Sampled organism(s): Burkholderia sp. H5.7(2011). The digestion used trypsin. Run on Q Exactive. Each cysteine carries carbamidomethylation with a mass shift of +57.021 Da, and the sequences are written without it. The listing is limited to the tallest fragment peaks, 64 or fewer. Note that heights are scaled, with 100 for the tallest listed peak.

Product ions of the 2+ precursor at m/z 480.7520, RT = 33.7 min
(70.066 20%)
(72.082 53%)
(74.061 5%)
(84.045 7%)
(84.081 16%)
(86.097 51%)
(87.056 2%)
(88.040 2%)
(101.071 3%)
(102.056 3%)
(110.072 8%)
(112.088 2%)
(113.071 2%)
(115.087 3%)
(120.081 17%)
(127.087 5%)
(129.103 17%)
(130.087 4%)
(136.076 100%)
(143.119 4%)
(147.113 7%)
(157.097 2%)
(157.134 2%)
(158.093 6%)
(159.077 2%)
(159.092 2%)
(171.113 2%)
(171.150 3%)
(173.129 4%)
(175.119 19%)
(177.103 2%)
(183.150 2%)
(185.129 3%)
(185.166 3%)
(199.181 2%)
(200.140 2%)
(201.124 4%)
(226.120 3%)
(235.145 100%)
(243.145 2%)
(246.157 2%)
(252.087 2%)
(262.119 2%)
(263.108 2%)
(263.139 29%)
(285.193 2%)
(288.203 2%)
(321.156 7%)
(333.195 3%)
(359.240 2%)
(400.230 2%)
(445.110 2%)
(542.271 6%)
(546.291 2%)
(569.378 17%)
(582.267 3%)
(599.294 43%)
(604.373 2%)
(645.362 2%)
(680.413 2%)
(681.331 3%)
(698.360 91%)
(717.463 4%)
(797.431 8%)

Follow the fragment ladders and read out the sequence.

Precursor: m/z 480.7520; charge: 2+; neutral mass: 959.489 Da.

We read the y series from the C-terminus, starting from water plus a proton (19.018):
y1 175.119: +156.101 = R
y? 542.271: +367.152 = an unresolved gap
y? 599.294: +57.023 = G
y? 698.360: +99.066 = V
y? 797.431: +99.071 = V
Taking the last y ion from MH+ leaves 163.07 = Y

Partial sequence: YVVG<gap 367.152>R.

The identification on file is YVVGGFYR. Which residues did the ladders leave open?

367.152 Da is GFY, whose residues add up to 367.153.
Total: 959.487 Da calculated, 959.489 Da from the precursor.

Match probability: 0.99
Fragment assignments:
136.076 → immonium Y
235.145 → a2
698.360 → y6
72.082 → immonium V
599.294 → y5
263.139 → b2
175.119 → y1
120.081 → immonium F
129.103 → VG-CO internal
797.431 → y7
321.156 → y2-NH3
542.271 → y4
158.093 → y1-NH3
681.331 → y6-NH3
582.267 → y5-NH3
157.097 → VG internal
262.119 → GGF internal
112.088 → immonium R-NH3